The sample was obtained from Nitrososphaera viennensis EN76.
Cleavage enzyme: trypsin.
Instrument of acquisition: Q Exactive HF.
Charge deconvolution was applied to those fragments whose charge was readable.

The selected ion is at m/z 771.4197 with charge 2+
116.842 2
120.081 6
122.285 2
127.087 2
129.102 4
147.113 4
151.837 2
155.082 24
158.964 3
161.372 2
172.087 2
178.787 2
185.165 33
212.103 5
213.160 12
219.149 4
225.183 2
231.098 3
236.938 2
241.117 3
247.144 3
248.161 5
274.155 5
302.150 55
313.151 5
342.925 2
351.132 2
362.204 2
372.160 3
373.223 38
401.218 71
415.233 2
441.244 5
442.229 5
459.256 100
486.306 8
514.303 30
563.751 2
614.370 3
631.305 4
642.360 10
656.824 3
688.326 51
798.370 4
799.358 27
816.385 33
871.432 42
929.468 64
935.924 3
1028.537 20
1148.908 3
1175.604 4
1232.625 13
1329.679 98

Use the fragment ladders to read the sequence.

Precursor m/z 771.4197, charge 2+, neutral mass 1540.825 Da.

y series, read from the C-terminus, beginning at water plus a proton (19.018):
y1 147.113: +128.095 = K
y2 248.161: +101.048 = T
y3 362.204: +114.043 = N
y4 459.256: +97.052 = P
y6 631.305: +172.049 = possibly D + G
y7 688.326: +57.021 = G
y8 816.385: +128.059 = Q
y9 929.468: +113.083 = L/I
y10 1028.537: +99.069 = V
y11 1175.604: +147.067 = F
y12 1232.625: +57.021 = G
y13 1329.679: +97.054 = P
From the end of the y ladder to the whole peptide (MH+): 212.15 = possibly L/I + V

Starting from a proton (1.007), the b series reads from the N-terminus:
b2 213.160: +212.153 = possibly L/I + V
b(n) 514.303: +301.143 = a gap of unknown composition

From these steps alone: [212.153]PGFVLQG[172.049]PNTK. Read L as L or I.

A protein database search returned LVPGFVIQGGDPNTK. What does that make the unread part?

The gap of 212.153 is LV, calculated 212.152.
The gap of 172.049 is GD, calculated 172.048.
The peptide's calculated mass is 1540.825 Da.

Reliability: confident
Ion assignments:
ion	m/z
y4	459.256
y13	1329.679
int VPGF	401.218
y9	929.468
int PGF	302.150
y7	688.326
a2	185.165
y8	816.385
b5	514.303
y8-NH3	799.358
int PG	155.082
y10	1028.537
y12	1232.625
b2	213.160
int PGFVIQ	642.360
a5	486.306
immonium F	120.081
y2	248.161
y4-NH3	442.229
int PN	212.103
int PNT	313.151
y4-H2O	441.244
y6	631.305
y1-H2O	129.102
int FV-CO	219.149
y11	1175.604
y8-H2O	798.370
y1	147.113
int FV	247.144
y3	362.204
int PG-CO	127.087